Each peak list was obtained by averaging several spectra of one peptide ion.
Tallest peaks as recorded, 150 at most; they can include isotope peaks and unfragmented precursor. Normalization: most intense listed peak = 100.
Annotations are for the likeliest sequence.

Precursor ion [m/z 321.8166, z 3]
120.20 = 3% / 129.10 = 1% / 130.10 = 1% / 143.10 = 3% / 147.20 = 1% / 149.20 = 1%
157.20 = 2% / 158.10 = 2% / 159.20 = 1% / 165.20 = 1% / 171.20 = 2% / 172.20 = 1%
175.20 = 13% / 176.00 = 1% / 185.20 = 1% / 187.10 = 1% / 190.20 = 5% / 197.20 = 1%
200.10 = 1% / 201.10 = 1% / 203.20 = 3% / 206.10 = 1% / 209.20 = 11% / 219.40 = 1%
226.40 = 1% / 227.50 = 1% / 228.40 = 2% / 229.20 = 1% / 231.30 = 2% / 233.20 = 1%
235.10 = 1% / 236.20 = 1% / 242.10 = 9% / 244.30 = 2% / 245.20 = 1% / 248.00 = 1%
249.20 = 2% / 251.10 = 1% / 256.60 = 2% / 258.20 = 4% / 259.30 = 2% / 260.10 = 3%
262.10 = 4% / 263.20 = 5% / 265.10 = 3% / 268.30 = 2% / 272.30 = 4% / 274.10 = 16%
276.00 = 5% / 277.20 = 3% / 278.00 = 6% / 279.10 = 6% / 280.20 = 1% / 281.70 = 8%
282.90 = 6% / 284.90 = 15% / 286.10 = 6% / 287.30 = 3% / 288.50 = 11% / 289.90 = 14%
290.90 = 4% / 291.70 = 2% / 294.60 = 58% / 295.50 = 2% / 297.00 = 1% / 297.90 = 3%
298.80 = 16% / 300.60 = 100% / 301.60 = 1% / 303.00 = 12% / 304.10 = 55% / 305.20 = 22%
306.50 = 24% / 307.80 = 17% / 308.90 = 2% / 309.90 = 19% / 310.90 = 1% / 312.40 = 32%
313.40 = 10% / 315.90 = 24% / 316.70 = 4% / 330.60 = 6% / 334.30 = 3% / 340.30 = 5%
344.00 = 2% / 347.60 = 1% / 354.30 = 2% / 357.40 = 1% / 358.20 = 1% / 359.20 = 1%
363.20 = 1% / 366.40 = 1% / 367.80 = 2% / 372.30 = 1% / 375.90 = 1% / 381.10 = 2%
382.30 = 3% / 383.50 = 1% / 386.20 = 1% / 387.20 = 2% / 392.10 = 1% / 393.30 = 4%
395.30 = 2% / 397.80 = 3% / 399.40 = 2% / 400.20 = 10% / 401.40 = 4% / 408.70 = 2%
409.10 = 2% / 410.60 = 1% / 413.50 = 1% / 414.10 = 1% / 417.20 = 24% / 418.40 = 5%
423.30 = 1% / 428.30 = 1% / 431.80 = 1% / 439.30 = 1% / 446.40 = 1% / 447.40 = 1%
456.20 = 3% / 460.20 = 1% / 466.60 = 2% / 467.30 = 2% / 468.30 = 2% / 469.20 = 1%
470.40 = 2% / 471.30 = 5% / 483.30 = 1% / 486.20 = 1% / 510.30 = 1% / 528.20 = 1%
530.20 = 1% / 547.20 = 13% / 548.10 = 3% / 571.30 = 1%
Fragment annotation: y1 at 175.20, y2 at 304.10, y3 at 417.20, y3++ at 209.20, b4 at 547.20, b3 or y3-NH3 at 400.20, precursor-H2O+++ at 315.90, y3 isotope at 418.40, b4 isotope at 548.10
Rank 1: FHDM(ox)LER
Probability correct: 0.99
Modified residues: oxidation on M4; Monoisotopic mass: 962.4280 Da; Share of listed intensity explained: 21%

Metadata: The material is from Schizosaccharomyces pombe. The method of fragmentation was CID. MS2 resolution: low (0.5 m/z tolerance).